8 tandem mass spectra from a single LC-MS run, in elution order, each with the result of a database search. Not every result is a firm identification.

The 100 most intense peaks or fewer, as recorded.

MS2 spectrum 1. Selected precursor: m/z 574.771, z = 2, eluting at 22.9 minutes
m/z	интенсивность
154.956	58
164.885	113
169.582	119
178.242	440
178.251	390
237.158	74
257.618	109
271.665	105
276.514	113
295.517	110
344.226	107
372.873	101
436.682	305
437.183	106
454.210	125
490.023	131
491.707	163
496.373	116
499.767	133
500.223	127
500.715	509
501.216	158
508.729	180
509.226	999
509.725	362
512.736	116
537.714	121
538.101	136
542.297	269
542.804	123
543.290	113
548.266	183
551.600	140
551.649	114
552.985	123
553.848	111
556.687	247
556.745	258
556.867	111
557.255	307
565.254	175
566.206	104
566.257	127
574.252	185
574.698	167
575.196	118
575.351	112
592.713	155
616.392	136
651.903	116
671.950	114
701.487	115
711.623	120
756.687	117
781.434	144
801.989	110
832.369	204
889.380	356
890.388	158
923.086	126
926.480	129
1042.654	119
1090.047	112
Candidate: no confident match
Precursor neutral mass: 1147.527 Da

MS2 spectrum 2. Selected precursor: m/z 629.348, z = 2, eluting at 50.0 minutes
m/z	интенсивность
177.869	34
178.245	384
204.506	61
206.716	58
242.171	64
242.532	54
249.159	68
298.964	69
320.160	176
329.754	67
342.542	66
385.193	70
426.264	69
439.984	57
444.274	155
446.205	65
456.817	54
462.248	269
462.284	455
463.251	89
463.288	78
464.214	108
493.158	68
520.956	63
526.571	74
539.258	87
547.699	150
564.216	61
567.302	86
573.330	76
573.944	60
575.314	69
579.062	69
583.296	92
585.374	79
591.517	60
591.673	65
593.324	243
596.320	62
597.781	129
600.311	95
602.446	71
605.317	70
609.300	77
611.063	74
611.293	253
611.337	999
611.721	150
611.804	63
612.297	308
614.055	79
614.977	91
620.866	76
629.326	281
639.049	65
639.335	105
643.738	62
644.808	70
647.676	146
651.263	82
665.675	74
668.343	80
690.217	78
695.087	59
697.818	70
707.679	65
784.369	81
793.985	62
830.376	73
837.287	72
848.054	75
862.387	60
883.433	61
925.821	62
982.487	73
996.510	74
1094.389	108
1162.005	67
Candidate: no reliable match
Precursor neutral mass: 1256.681 Da

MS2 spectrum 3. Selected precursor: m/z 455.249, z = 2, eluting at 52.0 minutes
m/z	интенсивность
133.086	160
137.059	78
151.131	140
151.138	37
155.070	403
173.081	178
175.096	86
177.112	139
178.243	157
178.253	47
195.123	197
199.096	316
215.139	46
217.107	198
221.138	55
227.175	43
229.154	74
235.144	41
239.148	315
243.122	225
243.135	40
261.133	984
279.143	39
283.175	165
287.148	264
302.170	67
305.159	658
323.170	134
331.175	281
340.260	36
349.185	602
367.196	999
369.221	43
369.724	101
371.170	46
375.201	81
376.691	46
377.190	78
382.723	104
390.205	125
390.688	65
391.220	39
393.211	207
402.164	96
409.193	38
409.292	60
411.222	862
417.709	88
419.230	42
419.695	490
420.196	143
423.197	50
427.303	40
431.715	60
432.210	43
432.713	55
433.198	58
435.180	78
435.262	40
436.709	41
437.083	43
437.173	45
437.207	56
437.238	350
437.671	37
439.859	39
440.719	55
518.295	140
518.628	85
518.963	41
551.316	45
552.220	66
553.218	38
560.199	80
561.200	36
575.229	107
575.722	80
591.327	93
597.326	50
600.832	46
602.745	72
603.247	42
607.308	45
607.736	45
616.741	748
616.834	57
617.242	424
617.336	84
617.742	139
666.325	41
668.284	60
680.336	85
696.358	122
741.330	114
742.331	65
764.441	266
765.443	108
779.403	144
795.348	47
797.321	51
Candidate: unassigned
Precursor neutral mass: 908.483 Da

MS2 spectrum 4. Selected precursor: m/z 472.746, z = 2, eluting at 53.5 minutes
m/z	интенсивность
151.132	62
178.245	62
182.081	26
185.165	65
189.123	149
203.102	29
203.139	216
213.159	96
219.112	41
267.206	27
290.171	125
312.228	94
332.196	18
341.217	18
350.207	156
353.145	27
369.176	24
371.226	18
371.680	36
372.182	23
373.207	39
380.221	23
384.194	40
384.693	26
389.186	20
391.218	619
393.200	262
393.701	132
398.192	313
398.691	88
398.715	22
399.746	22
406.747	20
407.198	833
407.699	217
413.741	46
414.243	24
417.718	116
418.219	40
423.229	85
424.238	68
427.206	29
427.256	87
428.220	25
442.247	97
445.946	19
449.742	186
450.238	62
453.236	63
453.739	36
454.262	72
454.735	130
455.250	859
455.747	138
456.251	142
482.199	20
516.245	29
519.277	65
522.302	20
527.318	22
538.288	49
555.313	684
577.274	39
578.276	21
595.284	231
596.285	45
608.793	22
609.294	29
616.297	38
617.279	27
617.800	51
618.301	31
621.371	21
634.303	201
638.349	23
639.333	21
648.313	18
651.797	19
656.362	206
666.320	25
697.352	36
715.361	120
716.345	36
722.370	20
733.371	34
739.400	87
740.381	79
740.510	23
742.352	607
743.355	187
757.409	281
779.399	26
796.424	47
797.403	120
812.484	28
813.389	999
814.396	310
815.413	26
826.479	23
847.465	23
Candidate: AHEGSIFAL
Probability: 0.75
Precursor neutral mass: 943.477 Da
Fragment matches:
m/z 203.139: y2+
m/z 332.196: y3-H2O+
m/z 350.207: y3+
m/z 371.680: b7++
m/z 372.182: b7++ isotope
m/z 398.192: b8-H2O++
m/z 398.691: b8-H2O++ isotope
m/z 407.198: b8++
m/z 407.699: b8++ isotope
m/z 428.220: y8-H2O++
m/z 482.199: b5+
m/z 577.274: b6-H2O+
m/z 578.276: b6-H2O+ isotope
m/z 595.284: b6+
m/z 596.285: b6+ isotope
m/z 742.352: b7+
m/z 743.355: b7+ isotope
m/z 813.389: b8+
m/z 814.396: b8+ isotope
Likely co-fragmented peptide: VLVDQTTGL (2+), giving y2+ 189.123, b2+ 213.159, y3+ 290.171, b3+ 312.228, y4+ 391.218, b4+ 427.256, y5+ 519.277, b5+ 555.313, y6+ 634.303, b6+ 656.362, y7+ 733.371, b7+ 757.409

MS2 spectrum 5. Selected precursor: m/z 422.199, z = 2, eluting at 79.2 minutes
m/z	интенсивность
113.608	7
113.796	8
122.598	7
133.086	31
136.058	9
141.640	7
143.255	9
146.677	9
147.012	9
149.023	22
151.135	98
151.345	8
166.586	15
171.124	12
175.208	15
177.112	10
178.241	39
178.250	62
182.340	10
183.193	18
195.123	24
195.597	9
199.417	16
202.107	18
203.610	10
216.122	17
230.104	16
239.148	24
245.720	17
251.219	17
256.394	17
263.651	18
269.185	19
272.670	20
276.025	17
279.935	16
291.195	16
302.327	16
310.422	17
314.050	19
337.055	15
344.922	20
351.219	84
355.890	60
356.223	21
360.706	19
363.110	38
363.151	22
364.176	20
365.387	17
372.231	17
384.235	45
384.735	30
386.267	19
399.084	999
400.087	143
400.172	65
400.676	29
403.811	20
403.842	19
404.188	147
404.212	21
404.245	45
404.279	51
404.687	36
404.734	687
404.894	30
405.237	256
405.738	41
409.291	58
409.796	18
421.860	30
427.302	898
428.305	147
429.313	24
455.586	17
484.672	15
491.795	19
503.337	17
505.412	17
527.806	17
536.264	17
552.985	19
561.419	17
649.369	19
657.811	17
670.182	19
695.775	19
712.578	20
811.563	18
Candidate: no peptide assigned
Precursor neutral mass: 842.383 Da

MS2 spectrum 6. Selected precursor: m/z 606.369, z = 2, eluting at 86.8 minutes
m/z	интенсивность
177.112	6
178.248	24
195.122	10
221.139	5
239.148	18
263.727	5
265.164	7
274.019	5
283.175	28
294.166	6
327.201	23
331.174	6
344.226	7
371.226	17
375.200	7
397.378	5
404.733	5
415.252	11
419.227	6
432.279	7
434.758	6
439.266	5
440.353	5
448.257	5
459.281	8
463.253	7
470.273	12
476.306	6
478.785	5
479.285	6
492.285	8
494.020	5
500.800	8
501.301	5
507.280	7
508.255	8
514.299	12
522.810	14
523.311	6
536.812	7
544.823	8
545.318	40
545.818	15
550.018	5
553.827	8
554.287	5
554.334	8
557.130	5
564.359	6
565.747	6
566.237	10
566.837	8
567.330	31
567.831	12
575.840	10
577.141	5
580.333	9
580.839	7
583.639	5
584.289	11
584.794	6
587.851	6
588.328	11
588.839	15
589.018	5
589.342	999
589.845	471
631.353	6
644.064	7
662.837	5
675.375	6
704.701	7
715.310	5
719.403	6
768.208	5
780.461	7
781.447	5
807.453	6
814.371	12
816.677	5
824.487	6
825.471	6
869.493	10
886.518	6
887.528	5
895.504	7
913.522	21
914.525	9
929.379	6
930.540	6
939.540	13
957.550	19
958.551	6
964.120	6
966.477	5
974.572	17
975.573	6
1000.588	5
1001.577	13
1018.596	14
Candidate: unknown
Precursor neutral mass: 1210.723 Da

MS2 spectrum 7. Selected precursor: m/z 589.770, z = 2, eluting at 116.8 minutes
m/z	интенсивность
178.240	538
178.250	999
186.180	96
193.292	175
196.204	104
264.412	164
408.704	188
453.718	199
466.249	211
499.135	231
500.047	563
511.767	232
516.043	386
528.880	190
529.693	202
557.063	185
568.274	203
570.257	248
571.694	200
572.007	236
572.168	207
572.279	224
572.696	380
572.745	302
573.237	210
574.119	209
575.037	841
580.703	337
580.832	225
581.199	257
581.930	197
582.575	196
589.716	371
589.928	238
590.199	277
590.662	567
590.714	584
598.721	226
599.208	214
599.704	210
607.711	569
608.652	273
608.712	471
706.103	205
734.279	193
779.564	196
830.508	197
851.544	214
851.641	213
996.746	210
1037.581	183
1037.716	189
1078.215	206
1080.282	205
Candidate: unassigned
Precursor neutral mass: 1177.525 Da

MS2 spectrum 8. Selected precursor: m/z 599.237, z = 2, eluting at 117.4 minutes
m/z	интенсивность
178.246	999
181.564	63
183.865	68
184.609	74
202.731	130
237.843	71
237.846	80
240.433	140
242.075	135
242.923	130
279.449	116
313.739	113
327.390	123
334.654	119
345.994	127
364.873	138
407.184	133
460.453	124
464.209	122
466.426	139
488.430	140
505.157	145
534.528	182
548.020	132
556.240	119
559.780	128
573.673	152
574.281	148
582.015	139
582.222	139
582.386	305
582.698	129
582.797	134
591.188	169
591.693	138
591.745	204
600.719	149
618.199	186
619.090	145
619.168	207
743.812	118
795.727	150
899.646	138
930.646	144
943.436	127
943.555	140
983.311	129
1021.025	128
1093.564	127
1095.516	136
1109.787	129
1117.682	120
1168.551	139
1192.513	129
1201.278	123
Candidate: unidentified
Precursor neutral mass: 1196.459 Da

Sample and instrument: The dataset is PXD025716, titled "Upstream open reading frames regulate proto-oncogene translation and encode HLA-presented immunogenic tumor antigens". The sample under study is from Homo sapiens. No protease was used to prepare these peptides. Which fragmentation method? CID.